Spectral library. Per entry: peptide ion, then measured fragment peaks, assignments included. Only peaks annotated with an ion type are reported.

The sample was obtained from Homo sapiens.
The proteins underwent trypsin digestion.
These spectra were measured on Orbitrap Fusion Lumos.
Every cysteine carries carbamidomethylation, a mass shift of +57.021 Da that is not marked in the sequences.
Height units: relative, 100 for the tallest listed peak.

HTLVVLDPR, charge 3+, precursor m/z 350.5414
110.07	21 (immonium H);
112.09	2 (immonium R-NH3);
158.09	3 (y1-NH3+);
175.12	28 (y1+);
221.10	3 (b2-H2O+);
239.12	24 (b2+);
254.16	2 (y2-H2O+);
255.15	6 (y2-NH3+);
272.17	100 (y2+);
314.21	2 (int TLV);
334.19	3 (b3-H2O+);
352.20	14 (b3+);
387.20	2 (y3+);
423.27	6 (a4+);
433.26	5 (b4-H2O+);
451.27	31 (b4+);
500.29	2 (y4+);
532.33	2 (b5-H2O+);
550.34	3 (b5+)
Match confidence: 99%